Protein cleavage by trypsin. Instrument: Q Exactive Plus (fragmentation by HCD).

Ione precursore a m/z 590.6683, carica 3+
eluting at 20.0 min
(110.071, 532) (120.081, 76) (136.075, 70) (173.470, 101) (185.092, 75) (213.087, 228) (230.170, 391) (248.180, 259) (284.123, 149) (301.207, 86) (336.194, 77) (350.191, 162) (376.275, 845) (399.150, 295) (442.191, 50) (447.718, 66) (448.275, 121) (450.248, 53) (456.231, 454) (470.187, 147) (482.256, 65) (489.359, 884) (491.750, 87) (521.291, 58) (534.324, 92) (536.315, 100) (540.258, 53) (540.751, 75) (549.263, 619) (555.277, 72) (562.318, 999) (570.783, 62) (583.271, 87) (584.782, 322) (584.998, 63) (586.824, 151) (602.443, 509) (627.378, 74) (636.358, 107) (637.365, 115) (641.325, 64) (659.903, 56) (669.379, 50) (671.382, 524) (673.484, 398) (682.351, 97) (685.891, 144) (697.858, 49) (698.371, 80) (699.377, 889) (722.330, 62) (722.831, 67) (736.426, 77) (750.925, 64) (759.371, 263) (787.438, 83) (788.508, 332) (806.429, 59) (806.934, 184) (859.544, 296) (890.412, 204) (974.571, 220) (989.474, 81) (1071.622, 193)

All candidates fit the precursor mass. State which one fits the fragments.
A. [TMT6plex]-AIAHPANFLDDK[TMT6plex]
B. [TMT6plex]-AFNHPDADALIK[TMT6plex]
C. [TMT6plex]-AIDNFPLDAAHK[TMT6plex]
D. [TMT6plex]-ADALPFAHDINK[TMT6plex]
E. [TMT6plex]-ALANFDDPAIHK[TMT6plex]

B ([TMT6plex]-AFNHPDADALIK[TMT6plex]).

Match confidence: very high
Marked peaks:
110.071  immonium H
120.081  immonium F
185.092  int PD-CO
213.087  int PD
230.170  whole tag
284.123  int PDA
301.207  b1
350.191  b4^2
376.275  y1
399.150  int PDAD
447.718  b6-NH3^2
448.275  b2
456.231  b6^2
470.187  int PDADA
489.359  y2
491.750  b7^2
534.324  a3
536.315  y8^2
540.258  b8-H2O^2
540.751  b8-NH3^2
549.263  b8^2
562.318  b3
583.271  int PDADAL
584.782  b9^2
584.998  precursor-NH3^3
602.443  y3
641.325  b10^2
671.382  a4
673.484  y4
682.351  b4-NH3
699.377  b4
788.508  y5
859.544  y6
974.571  y7
1071.622  y8